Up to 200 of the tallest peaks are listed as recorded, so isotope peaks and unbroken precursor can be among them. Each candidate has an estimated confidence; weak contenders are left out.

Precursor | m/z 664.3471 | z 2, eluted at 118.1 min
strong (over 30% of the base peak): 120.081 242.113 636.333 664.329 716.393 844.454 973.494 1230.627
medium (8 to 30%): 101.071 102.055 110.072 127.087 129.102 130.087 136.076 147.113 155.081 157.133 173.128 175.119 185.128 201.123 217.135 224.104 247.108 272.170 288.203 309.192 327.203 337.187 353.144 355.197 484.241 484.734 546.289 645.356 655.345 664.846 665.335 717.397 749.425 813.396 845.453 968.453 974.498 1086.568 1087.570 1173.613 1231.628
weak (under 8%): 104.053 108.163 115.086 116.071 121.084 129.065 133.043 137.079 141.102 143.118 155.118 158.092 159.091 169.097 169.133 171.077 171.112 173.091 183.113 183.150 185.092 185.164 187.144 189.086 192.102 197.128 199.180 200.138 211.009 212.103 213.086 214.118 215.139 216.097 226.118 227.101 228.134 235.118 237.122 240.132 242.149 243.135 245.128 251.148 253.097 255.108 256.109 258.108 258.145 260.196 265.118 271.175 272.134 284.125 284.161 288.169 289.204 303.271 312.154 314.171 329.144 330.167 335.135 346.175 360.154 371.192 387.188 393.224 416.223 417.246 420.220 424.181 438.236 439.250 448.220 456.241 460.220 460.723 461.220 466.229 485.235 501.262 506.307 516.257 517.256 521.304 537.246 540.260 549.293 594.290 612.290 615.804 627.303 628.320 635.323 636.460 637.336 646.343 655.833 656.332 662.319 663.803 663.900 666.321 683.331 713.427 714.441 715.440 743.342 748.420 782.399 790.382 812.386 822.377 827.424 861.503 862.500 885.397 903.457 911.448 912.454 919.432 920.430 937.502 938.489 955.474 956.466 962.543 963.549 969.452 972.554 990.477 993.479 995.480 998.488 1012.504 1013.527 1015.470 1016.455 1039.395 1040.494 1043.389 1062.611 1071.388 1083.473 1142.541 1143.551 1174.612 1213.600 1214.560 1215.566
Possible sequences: {"PGSIEQAVEEIR": 0.99}
Mods: none
Bond coverage: 11 of 11
From protein: Tumor protein p63-regulated gene 1-like protein (TPRG1L, Q5T0D9)
Measured neutral mass: 1326.680 Da
Stretches of unproven order: none
Annotation:
| m/z | ion |
|---|---|
| 101.07 | Q immonium |
| 102.06 | E immonium |
| 127.09 | a2 |
| 143.12 | int. AV-CO |
| 155.08 | b2 |
| 158.09 | y1-NH3 |
| 171.11 | int. AV |
| 173.13 | int. SI-CO |
| 175.12 | y1 |
| 183.11 | int. SI-H2O |
| 201.12 | int. SI |
| 214.12 | a3 |
| 215.14 | int. IE-CO |
| 224.10 | b3-H2O |
| 240.13 | int. GSI-H2O |
| 242.11 | b3 |
| 243.14 | int. IE |
| 258.11 | int. EQ |
| 258.15 | int. GSI |
| 271.18 | y2-NH3 |
| 288.20 | y2 |
| 289.20 | y2 iso1 |
| 312.15 | int. SIE-H2O |
| 327.20 | a4 |
| 329.14 | int. EQA |
| 330.17 | int. SIE |
| 337.19 | b4-H2O |
| 355.20 | b4 |
| 371.19 | int. IEQ |
| 387.19 | int. GSIE |
| 417.25 | y3 |
| 466.23 | b5-H2O |
| 484.24 | b5 |
| 546.29 | y4 |
| 594.29 | b6-H2O |
| 645.36 | y5 |
| 655.35 | precursor-H2O^2 |
| 655.83 | precursor-NH3^2 |
| 656.33 | precursor-NH3^2 iso1 |
| 683.33 | b7 |
| 716.39 | y6 |
| 717.40 | y6 iso1 |
| 782.40 | b8 |
| 827.42 | y7-NH3 |
| 844.45 | y7 |
| 845.45 | y7 iso1 |
| 911.45 | b9 |
| 973.49 | y8 |
| 974.50 | y8 iso1 |
| 1040.49 | b10 |
| 1173.61 | y10 |
| 1174.61 | y10 iso1 |
| 1213.60 | y11-NH3 |
| 1230.63 | y11 |
| 1231.63 | y11 iso1 |

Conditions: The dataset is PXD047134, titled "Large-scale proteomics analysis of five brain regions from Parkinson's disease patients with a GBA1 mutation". Source organism: Homo sapiens. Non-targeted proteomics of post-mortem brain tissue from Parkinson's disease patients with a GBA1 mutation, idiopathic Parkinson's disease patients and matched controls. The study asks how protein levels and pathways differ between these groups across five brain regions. The sample was digested using trypsin. The peptide ions were fragmented by HCD; the mass spectrometer was Q Exactive HF.